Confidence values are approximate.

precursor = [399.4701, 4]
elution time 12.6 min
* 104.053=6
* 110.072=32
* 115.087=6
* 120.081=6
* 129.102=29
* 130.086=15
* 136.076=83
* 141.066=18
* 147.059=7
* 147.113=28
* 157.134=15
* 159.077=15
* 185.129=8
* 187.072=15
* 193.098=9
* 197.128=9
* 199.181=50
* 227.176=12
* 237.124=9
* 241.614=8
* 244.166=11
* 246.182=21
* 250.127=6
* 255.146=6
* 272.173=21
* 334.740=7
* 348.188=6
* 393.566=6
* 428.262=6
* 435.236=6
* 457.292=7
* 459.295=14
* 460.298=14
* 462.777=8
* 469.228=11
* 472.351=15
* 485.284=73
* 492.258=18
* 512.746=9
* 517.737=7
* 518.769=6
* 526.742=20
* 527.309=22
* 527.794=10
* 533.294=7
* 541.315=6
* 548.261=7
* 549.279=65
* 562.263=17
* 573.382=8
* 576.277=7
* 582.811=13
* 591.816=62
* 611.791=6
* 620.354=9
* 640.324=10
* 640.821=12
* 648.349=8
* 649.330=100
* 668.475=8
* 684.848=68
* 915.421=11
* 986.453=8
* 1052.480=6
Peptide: IIADEERLNGTHVK (very strong, 99%)
Chemical formula: C68H115N21O23
Monoisotopic mass: 1593.8475 Da
Neutral mass: 1593.851 Da
Residues whose order the peaks leave open: R7-N9, G10-H12
Peak identities: 110.072 [immonium H], 129.102 [y1-H2O], 130.086 [y1-NH3], 147.113 [y1], 199.181 [a2], 227.176 [b2], 246.182 [y2], 462.777 [y8 2+], 541.315 [y5], 582.811 [y10-H2O 2+], 591.816 [y10 2+], 640.324 [y11-H2O 2+], 640.821 [y11-NH3 2+], 649.330 [y11 2+], 684.848 [y12 2+]

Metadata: Organisms in this study: Nitratidesulfovibrio vulgaris str. Hildenborough and Methanococcus maripaludis S2. Peptides were produced with trypsin as the protease. Instrument = Orbitrap Exploris 480; fragmentation = HCD.